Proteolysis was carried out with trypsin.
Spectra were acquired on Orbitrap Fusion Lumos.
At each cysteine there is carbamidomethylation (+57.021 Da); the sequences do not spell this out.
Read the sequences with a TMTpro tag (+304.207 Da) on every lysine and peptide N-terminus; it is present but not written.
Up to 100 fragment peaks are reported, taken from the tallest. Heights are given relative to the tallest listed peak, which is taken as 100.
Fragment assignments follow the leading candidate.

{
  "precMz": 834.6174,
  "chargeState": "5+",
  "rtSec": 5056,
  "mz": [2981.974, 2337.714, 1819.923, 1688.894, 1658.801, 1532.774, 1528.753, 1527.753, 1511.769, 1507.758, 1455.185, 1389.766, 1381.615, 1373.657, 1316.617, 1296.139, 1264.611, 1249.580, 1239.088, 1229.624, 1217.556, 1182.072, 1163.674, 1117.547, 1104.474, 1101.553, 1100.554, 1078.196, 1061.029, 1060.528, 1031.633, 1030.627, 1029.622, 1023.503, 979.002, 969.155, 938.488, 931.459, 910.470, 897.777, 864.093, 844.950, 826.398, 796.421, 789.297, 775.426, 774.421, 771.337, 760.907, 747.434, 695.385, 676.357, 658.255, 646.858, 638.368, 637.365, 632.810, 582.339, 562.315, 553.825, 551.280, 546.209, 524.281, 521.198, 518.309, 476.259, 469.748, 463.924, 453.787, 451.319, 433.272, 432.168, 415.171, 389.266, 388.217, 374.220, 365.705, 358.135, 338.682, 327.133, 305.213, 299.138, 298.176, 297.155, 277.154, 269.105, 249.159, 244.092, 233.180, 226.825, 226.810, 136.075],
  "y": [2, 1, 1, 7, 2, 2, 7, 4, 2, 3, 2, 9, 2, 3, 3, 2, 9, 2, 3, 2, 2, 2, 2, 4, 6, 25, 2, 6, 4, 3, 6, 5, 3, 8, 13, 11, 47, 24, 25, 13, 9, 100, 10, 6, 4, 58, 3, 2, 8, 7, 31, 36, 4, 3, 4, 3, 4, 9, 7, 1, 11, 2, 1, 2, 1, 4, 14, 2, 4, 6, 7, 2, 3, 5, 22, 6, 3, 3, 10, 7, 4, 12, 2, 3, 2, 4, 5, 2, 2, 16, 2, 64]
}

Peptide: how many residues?
Residues: 30.

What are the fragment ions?
844.950 → y13(2+)
136.075 → imm Y
775.426 → b4
938.488 → b5
676.357 → b3
695.385 → y10(2+)
910.470 → y14(2+)
1101.553 → b6
931.459 → y22(3+)
979.002 → y15(2+)
897.777 → y21(3+)
299.138 → internal YY-CO
969.155 → y23(3+)
826.398 → y19(3+)
1389.766 → y10
1264.611 → b7
582.339 → y8(2+)
864.093 → y20(3+)
1023.503 → y24(3+)
760.907 → y11(2+)
327.133 → internal YY
562.315 → b2
433.272 → b1
1688.894 → y13
747.434 → a4
451.319 → y1
796.421 → y12(2+)
389.266 → y4(2+)
249.159 → internal YI-CO
269.105 → internal HM
1061.029 → y16(2+)+i
453.787 → y5(2+)
305.213 → tag ion
1117.547 → y17(2+)
646.858 → y9(2+)
1316.617 → b19-NH3(2+)
415.171 → internal NYH
358.135 → internal NEN
1060.528 → y16(2+)
1239.088 → y19(2+)
244.092 → internal EN
277.154 → internal YI
546.209 → internal NYHM
432.168 → internal YHM
1163.674 → y8
1182.072 → y18(2+)
463.924 → y10(3+)
521.198 → internal NENY
518.309 → y6(2+)
553.825 → y7(2+)
1819.923 → y14

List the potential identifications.
1. QENVYYYITTLNENYHMPAMPEGAEEGIRK [secure]

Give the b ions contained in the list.
b1, b2, b3, b4, b5, b6 and b7.

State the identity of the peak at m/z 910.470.
Assignment for m/z 910.470: y14(2+), i.e. the last 14 residues (MPAMPEGAEEGIRK), charge 2+.

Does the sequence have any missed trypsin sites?
1, located after R29.